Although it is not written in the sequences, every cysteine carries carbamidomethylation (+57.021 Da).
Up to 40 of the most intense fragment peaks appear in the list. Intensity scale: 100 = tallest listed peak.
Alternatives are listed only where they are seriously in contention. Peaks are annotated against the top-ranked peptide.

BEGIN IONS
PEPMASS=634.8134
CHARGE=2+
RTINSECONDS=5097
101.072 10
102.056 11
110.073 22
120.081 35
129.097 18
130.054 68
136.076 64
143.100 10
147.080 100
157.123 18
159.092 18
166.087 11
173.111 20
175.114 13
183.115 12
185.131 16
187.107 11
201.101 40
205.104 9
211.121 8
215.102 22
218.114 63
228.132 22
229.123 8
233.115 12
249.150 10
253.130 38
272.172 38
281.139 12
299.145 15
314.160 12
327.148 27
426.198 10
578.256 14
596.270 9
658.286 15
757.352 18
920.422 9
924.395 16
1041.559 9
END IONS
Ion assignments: [(218.114, "y2 +AQ"), (658.286, "b7-H2O"), (757.352, "b8-H2O"), (920.422, "b9-H2O"), (205.104, "a2"), (101.072, "imm(Q)"), (136.076, "imm(Y)")]
Call: MTVADGTVYIAQ [uncertain]
Measured neutral mass: 1267.612 Da

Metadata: The sample analysed here came from Homo sapiens. Saliva in urea buffer, reduced with TCEP, alkylated with IAA, SP3 bead cleanup, trypsin/Lys-C digestion; nanoAcquity BEH C18 nanoLC (160 min gradient) coupled to Q Exactive, data-dependent top-12, label-free. The sample: material: saliva. The digestion used trypsin. Spectra were acquired on Q Exactive.